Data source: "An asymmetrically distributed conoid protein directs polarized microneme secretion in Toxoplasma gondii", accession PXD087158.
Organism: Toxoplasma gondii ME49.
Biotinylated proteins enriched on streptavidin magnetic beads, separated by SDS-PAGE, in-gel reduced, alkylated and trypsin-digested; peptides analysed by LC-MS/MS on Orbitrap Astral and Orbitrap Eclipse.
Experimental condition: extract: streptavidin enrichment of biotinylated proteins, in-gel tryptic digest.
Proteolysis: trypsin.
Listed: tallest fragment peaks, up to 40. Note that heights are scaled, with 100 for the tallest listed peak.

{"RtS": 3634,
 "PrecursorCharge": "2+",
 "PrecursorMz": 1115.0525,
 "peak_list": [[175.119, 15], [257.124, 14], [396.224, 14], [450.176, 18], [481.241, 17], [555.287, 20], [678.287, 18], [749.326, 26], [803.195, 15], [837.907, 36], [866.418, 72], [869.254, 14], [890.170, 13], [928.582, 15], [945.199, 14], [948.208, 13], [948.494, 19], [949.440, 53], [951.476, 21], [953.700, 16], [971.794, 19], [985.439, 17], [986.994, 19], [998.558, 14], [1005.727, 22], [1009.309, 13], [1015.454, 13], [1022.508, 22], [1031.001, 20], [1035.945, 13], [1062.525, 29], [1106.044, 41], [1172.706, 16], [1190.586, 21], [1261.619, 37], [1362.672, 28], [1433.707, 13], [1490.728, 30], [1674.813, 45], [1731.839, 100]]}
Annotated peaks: 175.12 y1, 450.18 y3, 678.29 y5, 749.33 y6, 949.44 y8, 1062.53 y9, 1190.59 y10, 1261.62 y11, 1362.67 y12, 1433.71 y13, 1490.73 y14, 1674.81 y16, 837.91 y16^2, 1731.84 y17, 866.42 y17^2, 951.48 y19^2, 986.99 y20^2, 1022.51 y21^2, 257.12 b3, 555.29 b7, 481.24 b6-NH3, 1106.04 precursor-H2O^2
Potential peptides: {"GQAAGLGPSGATAQISLADIC(+57.02)DR": "secure"}
Mods: carbamidomethylation on C21
Formula: C91H153N29O34S
Monoisotopic mass: 2228.0855 Da
Precursor error: +2.2 ppm
Species: Toxoplasma gondii
Measured neutral mass: 2228.090 Da